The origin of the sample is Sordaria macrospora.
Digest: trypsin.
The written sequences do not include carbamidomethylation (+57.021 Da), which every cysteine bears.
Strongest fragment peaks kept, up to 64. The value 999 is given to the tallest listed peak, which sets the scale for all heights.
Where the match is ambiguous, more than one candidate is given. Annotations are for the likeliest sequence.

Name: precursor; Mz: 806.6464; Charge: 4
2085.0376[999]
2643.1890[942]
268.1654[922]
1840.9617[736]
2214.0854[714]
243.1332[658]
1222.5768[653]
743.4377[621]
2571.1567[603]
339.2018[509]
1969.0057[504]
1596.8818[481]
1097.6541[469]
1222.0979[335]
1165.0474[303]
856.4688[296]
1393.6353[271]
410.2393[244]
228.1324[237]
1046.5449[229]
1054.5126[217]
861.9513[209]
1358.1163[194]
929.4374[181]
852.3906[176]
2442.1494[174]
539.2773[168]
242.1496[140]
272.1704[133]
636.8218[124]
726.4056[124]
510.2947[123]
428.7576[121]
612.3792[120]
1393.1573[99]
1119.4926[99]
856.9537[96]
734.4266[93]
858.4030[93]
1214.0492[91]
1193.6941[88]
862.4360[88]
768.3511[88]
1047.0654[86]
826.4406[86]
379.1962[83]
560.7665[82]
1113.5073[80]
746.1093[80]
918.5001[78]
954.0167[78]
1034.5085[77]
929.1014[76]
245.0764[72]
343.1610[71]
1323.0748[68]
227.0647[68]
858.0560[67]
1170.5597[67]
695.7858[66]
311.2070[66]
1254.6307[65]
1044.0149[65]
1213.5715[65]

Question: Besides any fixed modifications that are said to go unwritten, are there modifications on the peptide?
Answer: Nope.

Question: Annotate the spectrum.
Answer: y_2 at 272.1704 | y_6 at 743.4377 | y_7++ at 428.7576 | y_10 at 1097.6541 | y_13++ at 734.4266 | y_14 at 1596.8818 | y_15++ at 856.4688 | y_16 at 1840.9617 | y_18 at 2085.0376 | y_19 at 2214.0854 | y_20++ at 1165.0474 | y_21++ at 1222.0979 | y_22+++ at 858.0560 | y_23 at 2643.1890 | y_25++ at 1393.1573 | y_25+++ at 929.1014 | y_27++++ at 746.1093 | b_2 at 243.1332 | b_5 at 510.2947 | y_6-NH3 at 726.4056 | y_18-NH3++ at 1034.5085 | y_21-NH3++ at 1213.5715 | internal DE-H2O at 227.0647 | internal VAA at 242.1496 | internal DE at 245.0764 | internal PVA at 268.1654 | internal PVAA at 339.2018 | internal AAAE at 343.1610 | internal PVAAA at 410.2393 | internal PVAAAE at 539.2773 | y_25+++ isotope at 929.4374

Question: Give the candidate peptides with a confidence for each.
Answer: LEPVAAAENDEDEEDENQKGIALPFARPR
Match confidence: 99%